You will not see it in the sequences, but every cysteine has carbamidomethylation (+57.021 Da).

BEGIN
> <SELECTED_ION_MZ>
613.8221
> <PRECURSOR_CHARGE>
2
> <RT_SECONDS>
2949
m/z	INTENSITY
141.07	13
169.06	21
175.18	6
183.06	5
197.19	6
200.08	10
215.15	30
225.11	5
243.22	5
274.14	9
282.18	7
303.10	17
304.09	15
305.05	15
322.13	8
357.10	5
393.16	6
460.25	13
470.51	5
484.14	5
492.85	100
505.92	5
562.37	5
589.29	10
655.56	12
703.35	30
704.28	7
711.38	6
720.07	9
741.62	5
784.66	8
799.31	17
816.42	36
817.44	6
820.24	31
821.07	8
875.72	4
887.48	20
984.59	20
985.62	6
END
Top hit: ELPALNEGEVR (prob. 0.99)
Formula: C52H87N15O19 | Monoisotopic mass: 1225.6303 Da | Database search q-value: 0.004 | Protein match: NADP-dependent oxidoreductase (N4G62_07685, A0ABU5LPQ0) | Position in protein: 26-36 | Measured neutral mass: 1225.630 Da
Assigned peaks:
492.85 → y9 2+
816.42 → y7
703.35 → y6
215.15 → a2
984.59 → y9
887.48 → y8
799.31 → y7-NH3
460.25 → y4
589.29 → y5
274.14 → y2
322.13 → b3-H2O
704.28 → y6 isotope
393.16 → b4-H2O
985.62 → y9 isotope
817.44 → y7 isotope
175.18 → y1
243.22 → b2
225.11 → b2-H2O

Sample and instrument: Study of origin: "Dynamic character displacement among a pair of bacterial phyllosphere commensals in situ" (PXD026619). The study's record names Rhizobium sp. Leaf68 and Sphingomonas sp. Leaf257. Two leaf commensal bacteria, Sphingomonas Leaf257 and Rhizobium Leaf68, were recovered from Arabidopsis phyllosphere after mono- or co-colonization and their proteomes compared. Growth on agar served as a reference to in planta conditions. The aim was to test whether co-occurrence shifts proteome allocation. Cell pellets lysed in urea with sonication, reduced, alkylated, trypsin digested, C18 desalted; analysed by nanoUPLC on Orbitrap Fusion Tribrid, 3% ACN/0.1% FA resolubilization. Protease used: trypsin. Fragment spectra were generated by HCD and measured on Orbitrap Fusion. MS2 resolution: low (0.5 m/z tolerance).